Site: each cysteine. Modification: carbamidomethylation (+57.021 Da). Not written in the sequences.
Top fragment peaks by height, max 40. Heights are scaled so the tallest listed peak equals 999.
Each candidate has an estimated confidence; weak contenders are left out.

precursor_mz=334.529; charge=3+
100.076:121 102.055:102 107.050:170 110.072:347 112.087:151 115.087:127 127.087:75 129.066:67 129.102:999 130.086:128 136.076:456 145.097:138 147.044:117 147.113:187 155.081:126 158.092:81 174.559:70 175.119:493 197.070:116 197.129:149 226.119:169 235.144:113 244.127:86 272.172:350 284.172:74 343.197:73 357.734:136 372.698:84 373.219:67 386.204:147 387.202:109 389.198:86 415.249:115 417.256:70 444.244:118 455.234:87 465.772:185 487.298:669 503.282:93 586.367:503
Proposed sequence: ATDKVSKPR (99%)
PTMs: none | Formula: C42H76N14O14 | Theoretical neutral mass: 1000.5665 Da | Species: Homo sapiens | Precursor neutral mass: 1000.565 Da | Order not shown by the fragments: S6-K7
Assignments: y4 = 487.30, y5 = 586.37, y1 = 175.12, y2 = 272.17, y8++ = 465.77, immonium R-NH3 = 112.09, a2 = 145.10, y6++ = 357.73, b2-H2O = 155.08, int(TDKV) = 444.24, y7++ = 415.25, y1-NH3 = 158.09, int(DKV) = 343.20

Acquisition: Sample species: Homo sapiens. Protease for the digest: trypsin. Fragmentation technique: HCD.